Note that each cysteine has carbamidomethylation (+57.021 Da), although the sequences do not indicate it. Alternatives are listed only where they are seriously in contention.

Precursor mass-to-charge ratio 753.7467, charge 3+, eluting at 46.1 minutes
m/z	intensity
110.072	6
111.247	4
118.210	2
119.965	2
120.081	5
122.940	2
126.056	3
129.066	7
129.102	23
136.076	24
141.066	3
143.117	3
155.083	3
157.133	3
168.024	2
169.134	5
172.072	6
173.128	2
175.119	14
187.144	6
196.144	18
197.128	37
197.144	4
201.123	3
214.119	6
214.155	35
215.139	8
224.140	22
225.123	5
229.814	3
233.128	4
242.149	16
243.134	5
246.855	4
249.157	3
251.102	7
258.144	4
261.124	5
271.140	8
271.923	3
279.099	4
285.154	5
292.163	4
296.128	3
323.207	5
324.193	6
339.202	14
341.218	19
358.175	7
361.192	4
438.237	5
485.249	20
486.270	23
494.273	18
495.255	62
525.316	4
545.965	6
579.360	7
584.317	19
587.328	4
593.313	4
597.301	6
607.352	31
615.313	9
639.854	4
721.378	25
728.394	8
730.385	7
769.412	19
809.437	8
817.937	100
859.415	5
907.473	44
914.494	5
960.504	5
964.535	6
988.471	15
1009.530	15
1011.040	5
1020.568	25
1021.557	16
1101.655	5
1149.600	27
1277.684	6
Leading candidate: QLVNGLPPYKEISVHVFYR [secure, 99%]
Theoretical neutral mass: 2258.2212 Da; Precursor mass error: -1.3 ppm; Explained intensity: 70%; Taxon: Homo sapiens; Measured neutral mass: 2258.218 Da
What each peak is:
m/z 110.072: H immonium
m/z 120.081: F immonium
m/z 136.076: Y immonium
m/z 172.072: NG internal
m/z 173.128: IS-CO internal
m/z 175.119: y1+
m/z 201.123: IS internal
m/z 214.119: VN internal
m/z 214.155: a2+
m/z 215.139: EI-CO internal
m/z 224.140: b2-H2O+
m/z 225.123: b2-NH3+
m/z 233.128: PY-CO internal
m/z 242.149: b2+
m/z 243.134: EI internal
m/z 258.144: KE internal
m/z 261.124: PY internal
m/z 271.140: VNG internal
m/z 285.154: NGL internal
m/z 292.163: YK internal
m/z 323.207: b3-H2O+
m/z 324.193: b3-NH3+
m/z 341.218: b3+
m/z 358.175: PPY internal
m/z 361.192: y5++
m/z 438.237: b4-NH3+
m/z 485.249: y3+
m/z 486.270: PPYK internal
m/z 494.273: b5-H2O+
m/z 495.255: b5-NH3+
m/z 584.317: y4+
m/z 607.352: b6-H2O+
m/z 615.313: PPYKE internal
m/z 721.378: y5+
m/z 728.394: PPYKEI internal
m/z 769.412: y12++
m/z 817.937: y13++
m/z 907.473: y7+
m/z 964.535: b9-H2O+
m/z 1020.568: y8+
m/z 1149.600: y9+
m/z 1277.684: y10+

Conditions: In terms of species, the sample is from Homo sapiens. Cleaved with trypsin. Fragmentation technique: HCD.